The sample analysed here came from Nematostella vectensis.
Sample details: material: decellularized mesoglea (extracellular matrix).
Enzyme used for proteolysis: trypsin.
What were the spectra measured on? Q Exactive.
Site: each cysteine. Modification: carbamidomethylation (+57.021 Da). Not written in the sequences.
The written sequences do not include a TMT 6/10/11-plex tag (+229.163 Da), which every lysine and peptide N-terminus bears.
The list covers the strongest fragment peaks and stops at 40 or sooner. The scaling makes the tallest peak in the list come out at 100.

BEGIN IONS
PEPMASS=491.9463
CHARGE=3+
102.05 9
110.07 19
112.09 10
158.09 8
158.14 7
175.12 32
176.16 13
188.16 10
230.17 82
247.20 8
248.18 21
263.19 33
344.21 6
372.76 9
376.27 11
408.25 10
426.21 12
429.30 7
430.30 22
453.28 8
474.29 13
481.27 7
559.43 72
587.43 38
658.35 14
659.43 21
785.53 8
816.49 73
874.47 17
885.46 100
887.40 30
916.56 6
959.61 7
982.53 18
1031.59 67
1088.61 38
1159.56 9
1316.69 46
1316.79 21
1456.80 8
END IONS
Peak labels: 175.12 = y1+, 887.40 = y8+, 587.43 = b1+, 785.53 = b3+, 916.56 = b4+, 1031.59 = b5+, 1088.61 = b6+, 158.09 = y1-NH3+, 426.21 = y4-NH3+, 559.43 = a1+, 112.09 = R-NH3 immonium, 230.17 = whole tag
Call: KPTMDGPNR [confident, 99%]
PTMs: only the fixed ones
Chemical formula: C57[13C]8H110N16[15N]2O18S
Theoretical neutral mass: 1472.8175 Da
Intensity explained: 42%
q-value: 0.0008
From protein: Spectrin beta chain (NEMVEDRAFT_v1g165235, A7S1C0)
Protein positions: 2166-2174